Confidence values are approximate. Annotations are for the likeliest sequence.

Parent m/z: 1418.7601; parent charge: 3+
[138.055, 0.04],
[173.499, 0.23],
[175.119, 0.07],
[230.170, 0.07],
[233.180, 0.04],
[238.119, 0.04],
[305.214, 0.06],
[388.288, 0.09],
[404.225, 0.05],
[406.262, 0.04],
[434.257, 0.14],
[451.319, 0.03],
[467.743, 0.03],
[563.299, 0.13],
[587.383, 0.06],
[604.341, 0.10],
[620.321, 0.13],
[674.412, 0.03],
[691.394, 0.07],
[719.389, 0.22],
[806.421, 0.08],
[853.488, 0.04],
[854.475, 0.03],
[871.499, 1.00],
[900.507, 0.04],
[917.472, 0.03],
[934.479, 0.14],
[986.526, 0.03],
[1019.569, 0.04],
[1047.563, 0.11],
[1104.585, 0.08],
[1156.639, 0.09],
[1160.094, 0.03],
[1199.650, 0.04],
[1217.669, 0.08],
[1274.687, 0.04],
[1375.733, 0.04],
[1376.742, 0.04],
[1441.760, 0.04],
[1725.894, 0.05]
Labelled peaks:
ion	m/z
y1	175.119
y3	404.225
y5	604.341
y8	871.499
y9	986.526
y21++	1199.650
b1	434.257
b2	563.299
b3	620.321
b4	719.389
b5	806.421
b6	934.479
b7	1047.563
b8	1104.585
b9	1217.669
b10	1274.687
b11	1375.733
y8-H2O	853.488
y8-NH3	854.475
a1	406.262
a4	691.394
a7	1019.569
int(PGK(tmtpro))	587.383
int(SPGK(tmtpro))	674.412
int(PESPGK(tmtpro))	900.507
tag ion	305.214
b11 iso1	1376.742
Peptide call: (tmtpro)-EEGVSQLGLGTPSAPESPGK(tmtpro)PVSGVQGNDPGISLTQR, high
Monoisotopic mass: 4253.2425 Da
Error: +3.8 ppm
Matched intensity: 78%
Species: Rattus norvegicus
Measured neutral mass: 4253.258 Da
Order taken from the database: P12-E16, S17-N28, P30-I32, S33-L34, T35-Q36

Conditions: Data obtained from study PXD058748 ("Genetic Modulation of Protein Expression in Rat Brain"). The sample is from Rattus norvegicus. Sample conditions: material: whole brain. Digestion was done with trypsin. MS/MS on Orbitrap Fusion, fragmentation by HCD.